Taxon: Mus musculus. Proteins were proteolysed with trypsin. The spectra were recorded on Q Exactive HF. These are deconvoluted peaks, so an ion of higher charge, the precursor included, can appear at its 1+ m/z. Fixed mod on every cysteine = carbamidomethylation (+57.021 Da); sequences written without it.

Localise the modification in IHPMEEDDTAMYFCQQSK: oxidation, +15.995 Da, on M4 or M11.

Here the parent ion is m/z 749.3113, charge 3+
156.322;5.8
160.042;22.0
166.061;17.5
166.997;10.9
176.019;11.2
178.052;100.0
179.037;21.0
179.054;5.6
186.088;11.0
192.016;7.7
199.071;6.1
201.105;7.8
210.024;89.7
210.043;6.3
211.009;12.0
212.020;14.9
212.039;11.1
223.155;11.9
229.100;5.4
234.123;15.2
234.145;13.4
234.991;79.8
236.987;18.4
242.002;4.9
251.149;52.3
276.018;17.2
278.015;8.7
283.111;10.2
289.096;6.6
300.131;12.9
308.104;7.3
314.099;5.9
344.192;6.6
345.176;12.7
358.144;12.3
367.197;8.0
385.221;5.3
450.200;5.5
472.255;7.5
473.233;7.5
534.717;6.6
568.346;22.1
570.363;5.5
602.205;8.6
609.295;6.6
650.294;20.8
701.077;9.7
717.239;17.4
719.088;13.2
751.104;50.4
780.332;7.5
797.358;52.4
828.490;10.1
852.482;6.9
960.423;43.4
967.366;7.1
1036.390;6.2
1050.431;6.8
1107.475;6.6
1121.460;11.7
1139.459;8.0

Answer: M11 (IHPMEEDDTAM[Oxidation]YFCQQSK). A modification at M11 accounts for b(8) at 967.366, y(8) at 1107.475 and b(10) at 1139.459, whereas one at M4 does not.

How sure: 99%
Identified fragments:
  223.16 a(2)
  234.15 y(2)
  251.15 b(2)
  344.19 y(3)-H2O
  345.18 y(3)-NH3
  358.14 int PME
  472.26 y(4)-H2O
  473.23 y(4)-NH3
  534.72 b(9) 2+
  650.29 y(5)
  717.24 int PMEEDD
  780.33 y(6)-NH3
  797.36 y(6)
  960.42 y(7)
  967.37 b(8)
  1050.43 b(17) 2+
  1107.48 y(8)
  1121.46 b(10)-H2O
  1139.46 b(10)